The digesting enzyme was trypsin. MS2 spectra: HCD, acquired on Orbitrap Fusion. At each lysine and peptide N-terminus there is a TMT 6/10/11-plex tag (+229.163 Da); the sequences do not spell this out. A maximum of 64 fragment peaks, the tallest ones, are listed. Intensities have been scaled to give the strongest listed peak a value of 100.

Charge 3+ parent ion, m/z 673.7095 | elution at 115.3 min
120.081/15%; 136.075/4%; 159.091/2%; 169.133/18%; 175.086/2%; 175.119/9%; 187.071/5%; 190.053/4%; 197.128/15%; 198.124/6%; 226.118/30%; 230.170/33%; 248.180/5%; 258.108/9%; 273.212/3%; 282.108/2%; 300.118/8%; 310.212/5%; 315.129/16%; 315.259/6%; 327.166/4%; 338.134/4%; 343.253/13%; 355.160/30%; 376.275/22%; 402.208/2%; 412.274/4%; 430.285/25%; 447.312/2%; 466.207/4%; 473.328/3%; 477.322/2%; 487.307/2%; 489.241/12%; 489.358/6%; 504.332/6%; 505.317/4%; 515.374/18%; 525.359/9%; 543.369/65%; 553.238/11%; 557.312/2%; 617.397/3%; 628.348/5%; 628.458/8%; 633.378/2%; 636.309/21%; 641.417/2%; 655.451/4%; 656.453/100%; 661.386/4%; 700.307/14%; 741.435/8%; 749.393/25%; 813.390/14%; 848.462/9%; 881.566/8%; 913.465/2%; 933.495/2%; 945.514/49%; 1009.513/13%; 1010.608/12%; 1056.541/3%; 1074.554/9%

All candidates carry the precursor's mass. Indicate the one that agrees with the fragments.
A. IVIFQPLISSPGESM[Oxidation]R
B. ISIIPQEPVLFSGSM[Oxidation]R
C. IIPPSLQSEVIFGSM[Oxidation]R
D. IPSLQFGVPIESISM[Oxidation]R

Answer: B

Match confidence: 99%
Fragment assignments: {"120.081": "F immonium", "169.133": "int PV-CO", "175.119": "y1", "197.128": "int PV", "198.124": "int PQ-CO", "226.118": "int PQ", "230.170": "whole tag", "258.108": "int QE", "310.212": "int PVL", "315.259": "a1", "343.253": "b1", "355.160": "int PQE", "402.208": "y4-CH4SO", "412.274": "b2-H2O", "430.285": "b2", "466.207": "y4", "489.241": "y5-CH4SO", "515.374": "a3", "525.359": "b3-H2O", "543.369": "b3", "553.238": "y5", "628.458": "a4", "636.309": "y6-CH4SO", "656.453": "b4", "700.307": "y6", "749.393": "y7-CH4SO", "813.390": "y7", "848.462": "y8-CH4SO", "881.566": "b6", "945.514": "y9-CH4SO", "1009.513": "y9", "1010.608": "b7", "1074.554": "y10-CH4SO"}